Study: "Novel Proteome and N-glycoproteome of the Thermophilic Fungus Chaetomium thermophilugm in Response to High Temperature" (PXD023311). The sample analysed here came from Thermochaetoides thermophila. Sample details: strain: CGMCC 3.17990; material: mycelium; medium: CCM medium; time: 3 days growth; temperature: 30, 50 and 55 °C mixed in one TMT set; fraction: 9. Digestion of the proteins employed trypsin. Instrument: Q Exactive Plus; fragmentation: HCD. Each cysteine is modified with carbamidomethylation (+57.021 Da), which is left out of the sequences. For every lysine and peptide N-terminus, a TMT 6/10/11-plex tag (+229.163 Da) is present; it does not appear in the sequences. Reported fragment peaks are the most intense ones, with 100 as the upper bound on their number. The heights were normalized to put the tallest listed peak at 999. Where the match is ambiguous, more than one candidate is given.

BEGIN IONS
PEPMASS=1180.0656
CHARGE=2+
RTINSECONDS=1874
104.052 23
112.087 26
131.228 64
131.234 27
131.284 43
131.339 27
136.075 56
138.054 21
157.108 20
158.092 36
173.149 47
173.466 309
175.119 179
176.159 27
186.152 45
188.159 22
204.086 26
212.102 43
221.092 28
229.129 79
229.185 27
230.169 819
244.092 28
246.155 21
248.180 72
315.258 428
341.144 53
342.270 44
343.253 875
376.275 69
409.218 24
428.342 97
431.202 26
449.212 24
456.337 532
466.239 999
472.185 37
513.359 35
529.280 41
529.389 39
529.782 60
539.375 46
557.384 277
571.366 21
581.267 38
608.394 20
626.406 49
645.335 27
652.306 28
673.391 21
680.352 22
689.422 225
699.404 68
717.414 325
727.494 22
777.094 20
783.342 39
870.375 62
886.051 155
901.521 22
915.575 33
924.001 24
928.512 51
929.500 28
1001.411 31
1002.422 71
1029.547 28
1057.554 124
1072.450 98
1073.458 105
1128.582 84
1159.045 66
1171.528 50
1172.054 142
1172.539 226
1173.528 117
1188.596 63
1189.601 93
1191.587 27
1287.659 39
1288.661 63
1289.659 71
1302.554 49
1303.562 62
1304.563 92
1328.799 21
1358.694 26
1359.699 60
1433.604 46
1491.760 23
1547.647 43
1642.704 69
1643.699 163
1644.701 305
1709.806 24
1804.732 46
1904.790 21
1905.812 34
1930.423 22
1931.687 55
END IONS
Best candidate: IITCPNEMVAMSMADGYAR (prob. 90%)
Elemental formula: C96[13C]4H164N25[15N]O31S4 | Calculated monoisotopic mass: 2358.1043 Da | Cleavages seen: 17 of 18 | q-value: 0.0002 | From protein: Putative thiamin pyrophosphate binding protein (CTHT_0021400, G0S3I7) | Residues: 159-177 | Protein's organism: Chaetomium thermophilum | Precursor neutral mass: 2358.117 Da | Residues the ladder does not order: P5-N6
Peak assignments: 104.052 is imm(M) | 112.087 is imm(R-NH3) | 136.075 is imm(Y) | 157.108 is y1-H2O+ | 158.092 is y1-NH3+ | 175.119 is y1+ | 212.102 is int. PN | 221.092 is int. GY | 229.129 is y2-NH3+ | 230.169 is tag ion | 244.092 is int. NE | 246.155 is y2+ | 315.258 is a1+ | 341.144 is int. PNE | 343.253 is b1+ | 409.218 is y3+ | 428.342 is a2+ | 449.212 is y4-NH3+ | 456.337 is b2+ | 466.239 is y4+ | 472.185 is int. PNEM | 529.389 is a3+ | 539.375 is b3-H2O+ | 557.384 is b3+ | 581.267 is y5+ | 652.306 is y6+ | 689.422 is a4+ | 699.404 is b4-H2O+ | 717.414 is b4+ | 783.342 is y7+ | 870.375 is y8+ | 928.512 is b6+ | 1001.411 is y9+ | 1057.554 is b7+ | 1072.450 is y10+ | 1073.458 is y10+ iso1 | 1171.528 is y11+ | 1188.596 is b8+ | 1287.659 is b9+ | 1302.554 is y12+ | 1303.562 is y12+ iso1 | 1304.563 is y12+ iso2 | 1358.694 is b10+ | 1642.704 is y15+